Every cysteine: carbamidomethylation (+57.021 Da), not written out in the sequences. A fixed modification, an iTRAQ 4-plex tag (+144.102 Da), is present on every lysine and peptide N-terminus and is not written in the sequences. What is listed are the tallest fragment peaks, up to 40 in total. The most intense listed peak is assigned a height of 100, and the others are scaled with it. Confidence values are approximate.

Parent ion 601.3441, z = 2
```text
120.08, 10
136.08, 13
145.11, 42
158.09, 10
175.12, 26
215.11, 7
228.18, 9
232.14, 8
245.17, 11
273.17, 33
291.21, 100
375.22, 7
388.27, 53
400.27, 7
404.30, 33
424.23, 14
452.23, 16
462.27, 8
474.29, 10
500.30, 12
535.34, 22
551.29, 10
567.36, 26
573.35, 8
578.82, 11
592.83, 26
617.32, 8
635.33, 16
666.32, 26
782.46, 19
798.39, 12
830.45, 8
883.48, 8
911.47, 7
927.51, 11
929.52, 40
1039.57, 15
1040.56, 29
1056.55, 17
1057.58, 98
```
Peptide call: QFSQYIK [99%]
Chemical formula: C51[13C]6H88N12[15N]2O14; Theoretical neutral mass: 1200.6746 Da; Explained intensity: 48%; Backbone bonds with an ion: 5 of 6; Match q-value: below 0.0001; Taxon: Mus musculus
Marked peaks: imm(F) at 120.08; imm(Y) at 136.08; tag ion at 145.11; a1 at 245.17; b1 at 273.17; y1 at 291.21; y2 at 404.30; y3 at 567.36; precursor-NH3++ at 592.83; b4-H2O at 617.32; b4 at 635.33; y5 at 782.46; b5 at 798.39; a6 at 883.48; b6 at 911.47; y6 at 929.52

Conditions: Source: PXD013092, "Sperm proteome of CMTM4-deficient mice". The sample analysed here came from Mus musculus. The sample: material: sperm; itraq mix: Cmtm4 knockout and wild type. Protein cleavage by trypsin. MS/MS acquired on Q Exactive.